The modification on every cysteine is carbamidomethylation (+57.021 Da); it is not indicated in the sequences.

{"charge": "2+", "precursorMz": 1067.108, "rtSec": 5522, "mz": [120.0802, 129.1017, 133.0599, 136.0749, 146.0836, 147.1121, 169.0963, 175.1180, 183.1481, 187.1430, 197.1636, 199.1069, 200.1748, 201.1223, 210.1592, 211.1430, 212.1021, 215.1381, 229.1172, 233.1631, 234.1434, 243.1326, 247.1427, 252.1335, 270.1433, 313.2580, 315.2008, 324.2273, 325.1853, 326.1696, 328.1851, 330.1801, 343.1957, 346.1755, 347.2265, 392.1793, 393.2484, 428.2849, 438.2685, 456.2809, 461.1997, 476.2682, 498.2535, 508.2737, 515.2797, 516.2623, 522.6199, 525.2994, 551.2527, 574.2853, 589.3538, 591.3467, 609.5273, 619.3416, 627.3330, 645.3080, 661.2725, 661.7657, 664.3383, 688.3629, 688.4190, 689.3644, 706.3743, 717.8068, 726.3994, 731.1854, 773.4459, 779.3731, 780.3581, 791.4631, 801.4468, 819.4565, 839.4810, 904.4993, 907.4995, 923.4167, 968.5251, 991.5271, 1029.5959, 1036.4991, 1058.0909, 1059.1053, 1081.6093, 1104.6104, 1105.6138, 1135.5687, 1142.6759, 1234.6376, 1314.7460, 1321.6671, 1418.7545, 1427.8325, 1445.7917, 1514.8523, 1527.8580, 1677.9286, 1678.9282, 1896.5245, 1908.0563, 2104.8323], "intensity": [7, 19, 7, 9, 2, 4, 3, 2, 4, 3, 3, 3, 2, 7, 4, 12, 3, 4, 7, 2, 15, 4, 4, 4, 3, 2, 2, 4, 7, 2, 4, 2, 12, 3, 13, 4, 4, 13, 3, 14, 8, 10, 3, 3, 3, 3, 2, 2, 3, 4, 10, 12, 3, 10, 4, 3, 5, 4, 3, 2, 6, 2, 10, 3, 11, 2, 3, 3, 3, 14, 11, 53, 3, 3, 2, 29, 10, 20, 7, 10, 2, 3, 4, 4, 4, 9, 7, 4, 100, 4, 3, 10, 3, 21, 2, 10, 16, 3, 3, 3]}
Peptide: KVDIYSLPLISTDVLEISK (99%)
Elemental formula: C98H165N21O31
Theoretical neutral mass: 2132.1980 Da
Explained intensity: 69%
Protein's organism: Saccharomyces cerevisiae
Residues whose order the peaks leave open: K1-D3, P8-L9, T12-D13
Annotated peaks:
129.1017  y1-18
136.0749  Imm-Y
147.1121  y1
200.1748  a2
201.1223  int(SL)
210.1592  b2-18
211.1430  b2-17
215.1381  int(LE-28)
229.1172  int(DI)
234.1434  y2
243.1326  int(LE)
315.2008  a3
324.2273  int(LPL)
325.1853  b3-18
326.1696  b3-17
328.1851  int(VDI)
343.1957  b3
347.2265  y3
392.1793  int(DIY)
428.2849  a4
438.2685  b4-18
456.2809  b4
476.2682  y4
589.3538  y5
591.3467  a5
619.3416  b5
627.3330  int(PLISTD)
688.3629  b6-18
688.4190  y6
706.3743  b6
791.4631  a7
801.4468  b7-18
819.4565  b7
904.4993  y8
991.5271  y9
1029.5959  b9
1058.0909  parent-18^2+
1104.6104  y10
1105.6138  y10 isotope
1142.6759  b10
1314.7460  y12
1427.8325  y13
1445.7917  b13
1514.8523  y14
1677.9286  y15
1678.9282  y15 isotope

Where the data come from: Sample: Saccharomyces cerevisiae. Experimental condition: strain: BY4742 derivative; material: purified oligosaccharyltransferase complex; genotype: OST3 complex only (ost6 deletion, OST3 overexpression, OST4-1D4 tag); extract: tryptic peptides, EndoH deglycosylated. Digested with trypsin. Data were collected with HCD fragmentation on Q Exactive.